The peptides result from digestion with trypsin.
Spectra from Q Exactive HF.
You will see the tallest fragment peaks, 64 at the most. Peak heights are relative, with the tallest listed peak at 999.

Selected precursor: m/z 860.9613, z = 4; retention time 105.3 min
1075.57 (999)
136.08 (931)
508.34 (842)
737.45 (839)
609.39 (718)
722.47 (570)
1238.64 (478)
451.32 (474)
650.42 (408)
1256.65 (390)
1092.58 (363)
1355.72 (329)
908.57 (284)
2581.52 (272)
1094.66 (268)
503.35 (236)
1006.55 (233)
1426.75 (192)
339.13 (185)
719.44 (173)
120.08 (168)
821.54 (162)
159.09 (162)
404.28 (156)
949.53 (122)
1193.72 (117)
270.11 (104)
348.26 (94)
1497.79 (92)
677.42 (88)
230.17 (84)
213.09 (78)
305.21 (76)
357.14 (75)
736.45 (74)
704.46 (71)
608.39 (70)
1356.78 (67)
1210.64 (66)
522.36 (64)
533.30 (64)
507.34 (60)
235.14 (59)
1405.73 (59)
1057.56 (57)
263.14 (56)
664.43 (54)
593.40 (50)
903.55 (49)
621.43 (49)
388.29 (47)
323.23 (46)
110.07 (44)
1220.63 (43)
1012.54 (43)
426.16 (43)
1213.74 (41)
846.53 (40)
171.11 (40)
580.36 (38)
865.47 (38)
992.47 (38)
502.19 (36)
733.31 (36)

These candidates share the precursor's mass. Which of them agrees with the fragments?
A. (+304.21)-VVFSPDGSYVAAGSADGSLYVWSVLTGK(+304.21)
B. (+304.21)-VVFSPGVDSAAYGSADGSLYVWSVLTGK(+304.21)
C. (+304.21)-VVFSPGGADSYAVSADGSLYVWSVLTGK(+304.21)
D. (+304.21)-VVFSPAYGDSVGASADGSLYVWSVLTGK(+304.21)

(+304.21)-VVFSPDGSYVAAGSADGSLYVWSVLTGK(+304.21), candidate A. Matches among the b and y ions: 19 for A, 14 for B, 13 for C and 15 for D.

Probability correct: 0.99
Fragment assignments: 120.08 immonium F | 136.08 immonium Y | 159.09 immonium W | 171.11 int VA | 213.09 int PD | 235.14 int YV-CO | 263.14 int YV | 270.11 int PDG | 305.21 whole tag | 357.14 int SPDG | 404.28 b_1 | 451.32 y_1 | 503.35 b_2 | 508.34 y_2 | 609.39 y_3 | 650.42 b_3 | 704.46 y_4-H2O | 719.44 b_4-H2O | 722.47 y_4 | 737.45 b_4 | 821.54 y_5 | 908.57 y_6 | 949.53 b_6 | 1006.55 b_7 | 1075.57 b_8-H2O | 1094.66 y_7 | 1193.72 y_8 | 1238.64 b_9-H2O | 1256.65 b_9 | 1355.72 b_10 | 1356.78 y_9 | 1426.75 b_11 | 1497.79 b_12